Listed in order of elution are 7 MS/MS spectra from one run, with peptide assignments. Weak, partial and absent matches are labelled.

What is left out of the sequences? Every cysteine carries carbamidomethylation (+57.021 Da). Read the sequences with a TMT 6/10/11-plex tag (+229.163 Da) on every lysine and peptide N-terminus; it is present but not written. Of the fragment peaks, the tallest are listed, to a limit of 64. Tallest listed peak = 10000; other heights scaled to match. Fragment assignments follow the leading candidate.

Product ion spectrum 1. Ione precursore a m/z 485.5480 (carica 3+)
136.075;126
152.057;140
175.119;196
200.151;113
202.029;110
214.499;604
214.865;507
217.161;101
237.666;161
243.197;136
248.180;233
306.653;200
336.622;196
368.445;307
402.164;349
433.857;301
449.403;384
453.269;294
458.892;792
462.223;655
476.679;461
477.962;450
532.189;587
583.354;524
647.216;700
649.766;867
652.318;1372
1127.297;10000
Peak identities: 175.119 y1, 532.189 y4, 647.216 y5, 402.164 y6++, 652.318 b4, 462.223 b6++, 136.075 imm(Y)
Peptide call: GYSDRDGY[Phospho]GR (fairly confident)
PTMs: phosphorylation on Y8
Matched intensity: 19%
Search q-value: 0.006
Neutral mass: 1453.622 Da

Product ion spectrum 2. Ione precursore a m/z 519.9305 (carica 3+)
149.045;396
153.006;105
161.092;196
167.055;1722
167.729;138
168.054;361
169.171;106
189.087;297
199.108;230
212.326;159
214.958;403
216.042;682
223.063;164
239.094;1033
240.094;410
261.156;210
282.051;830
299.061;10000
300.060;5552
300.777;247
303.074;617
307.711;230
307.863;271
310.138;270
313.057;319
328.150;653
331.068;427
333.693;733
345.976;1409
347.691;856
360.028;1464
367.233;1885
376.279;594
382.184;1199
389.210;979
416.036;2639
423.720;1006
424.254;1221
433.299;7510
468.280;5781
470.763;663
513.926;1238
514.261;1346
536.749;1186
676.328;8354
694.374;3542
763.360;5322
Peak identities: 376.279 y1, 433.299 y2, 676.328 y3, 763.360 y4, 382.184 y4++, 367.233 b1, 468.280 b2, 694.374 b4, 347.691 b4++, 536.749 y7-H2O++, 389.210 b5-H2O++, 513.926 p-H2O+++, 514.261 p-NH3+++, 161.092 TS-CO internal, 189.087 TS internal, 199.108 TP internal, 303.074 SY[Phospho]-CO internal, 310.138 TPE-H2O internal, 313.057 SY[Phospho]-H2O internal, 328.150 TPE internal, 331.068 SY[Phospho] internal, 216.042 imm(Y(ph))
Peptide call: HTPETSY[Phospho]GK (confident)
PTMs: phosphorylation on Y7
Matched intensity: 58%
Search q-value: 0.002
Neutral mass: 1556.770 Da

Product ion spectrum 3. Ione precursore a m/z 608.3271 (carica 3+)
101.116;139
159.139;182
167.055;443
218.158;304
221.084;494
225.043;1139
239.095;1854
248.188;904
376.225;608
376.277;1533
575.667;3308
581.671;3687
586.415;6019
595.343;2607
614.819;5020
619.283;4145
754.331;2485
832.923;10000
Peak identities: 376.277 y1, 586.415 y3, 614.819 y7++, 595.343 b3, 376.225 b4++, 619.283 b7++, 575.667 p-H3PO4+++
Peptide call: HIDRNY[Phospho]EPLK (fairly confident)
PTMs: phosphorylation on Y6
Matched intensity: 52%
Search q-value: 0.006
Neutral mass: 1821.959 Da

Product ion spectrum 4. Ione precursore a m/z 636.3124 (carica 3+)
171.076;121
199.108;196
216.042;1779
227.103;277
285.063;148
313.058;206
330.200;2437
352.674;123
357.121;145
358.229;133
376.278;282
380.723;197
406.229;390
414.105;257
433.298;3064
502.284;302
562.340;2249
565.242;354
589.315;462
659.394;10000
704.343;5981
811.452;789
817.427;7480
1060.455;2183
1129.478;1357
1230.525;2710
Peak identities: 376.278 y1, 433.298 y2, 562.340 y3, 659.394 y4, 330.200 y4++, 380.723 y5++, 358.229 b1, 502.284 b3, 589.315 b4, 704.343 b5, 817.427 b6, 1060.455 b7, 1129.478 b8-H2O, 1230.525 b9-H2O, 199.108 TP internal, 227.103 PE internal, 357.121 IY[Phospho] internal, 216.042 imm(Y(ph))
Peptide call: QGSSDIY[Phospho]STPEGK (confident)
PTMs: phosphorylation on Y7
Matched intensity: 95%
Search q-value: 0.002
Neutral mass: 1905.915 Da

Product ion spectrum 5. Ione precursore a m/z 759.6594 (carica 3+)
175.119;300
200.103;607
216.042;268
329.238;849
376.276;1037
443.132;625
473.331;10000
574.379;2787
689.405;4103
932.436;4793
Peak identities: 376.276 y1, 473.331 y2, 574.379 y3, 689.405 y4, 932.436 y5, 200.103 AQ internal, 443.132 AQY[Phospho] internal, 216.042 imm(Y(ph))
Peptide call: TDSCS[Phospho]SAQAQY[Phospho]DTPK (doubtful); else T[Phospho]DSCSSAQAQY[Phospho]DTPK (doubtful); else TDSCSS[Phospho]AQAQY[Phospho]DTPK (doubtful); else TDS[Phospho]CSSAQAQY[Phospho]DTPK (doubtful)
The fragments leave the site open.
Neutral mass: 2275.956 Da

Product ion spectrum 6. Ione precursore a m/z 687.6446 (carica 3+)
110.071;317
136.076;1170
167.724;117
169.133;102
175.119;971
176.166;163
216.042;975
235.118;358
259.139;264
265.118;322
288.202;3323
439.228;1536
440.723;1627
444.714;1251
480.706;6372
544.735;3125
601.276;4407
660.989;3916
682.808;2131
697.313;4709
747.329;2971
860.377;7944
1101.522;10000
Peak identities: 175.119 y1, 439.228 y3, 697.313 y5, 860.377 y6, 1101.522 y8, 480.706 b5++, 544.735 b6++, 601.276 b7++, 682.808 b8++, 747.329 b9++, 259.139 y2-NH3, 265.118 YT internal, 136.076 imm(Y), 216.042 imm(Y(ph))
Peptide call: SREY[Phospho]DQLYEEYTR (confident)
PTMs: phosphorylation on Y4
Matched intensity: 81%
Neutral mass: 2059.912 Da

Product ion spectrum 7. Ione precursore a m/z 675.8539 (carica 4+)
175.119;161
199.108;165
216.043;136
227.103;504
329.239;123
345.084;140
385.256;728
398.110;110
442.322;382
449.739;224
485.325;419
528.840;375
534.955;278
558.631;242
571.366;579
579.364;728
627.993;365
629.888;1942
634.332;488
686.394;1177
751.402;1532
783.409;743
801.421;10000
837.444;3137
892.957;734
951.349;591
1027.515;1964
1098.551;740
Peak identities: 175.119 y1, 385.256 y3, 485.325 y7++, 528.840 y8++, 579.364 y9++, 629.888 y10++, 751.402 y11++, 534.955 y12+++, 837.444 y13++, 558.631 y13+++, 329.239 b1, 442.322 b2, 571.366 b3, 686.394 b4, 801.421 b5, 1027.515 b7, 1098.551 b8, 892.957 y14-H2O++, 783.409 b5-H2O, 199.108 PE-CO internal, 227.103 PE internal, 345.084 TY[Phospho] internal, 216.043 imm(Y(ph))
Peptide call: VLEDDPEATY[Phospho]TTSGGKIPIR (fairly confident)
PTMs: phosphorylation on Y10
Matched intensity: 94%
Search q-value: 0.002
Neutral mass: 2699.386 Da

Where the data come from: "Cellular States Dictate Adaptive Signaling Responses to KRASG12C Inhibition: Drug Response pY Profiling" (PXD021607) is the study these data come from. Taxonomy: Homo sapiens. The study asks how KRAS G12C mutant lung cancer cell lines adapt their signaling after short-term treatment with the covalent KRAS G12C inhibitor ARS-1620. Phosphotyrosine peptides from untreated and treated cell lines were enriched, TMT-multiplexed and profiled to compare signaling between epithelial and mesenchymal subtypes. Sample details: material: KRAS G12C lung cancer cell lines; genotype: KRAS G12C; extract: phosphotyrosine peptide enrichment (anti-pY-1000 and IMAC). Digestion of the proteins employed trypsin. Mass spectrometer used: Q Exactive.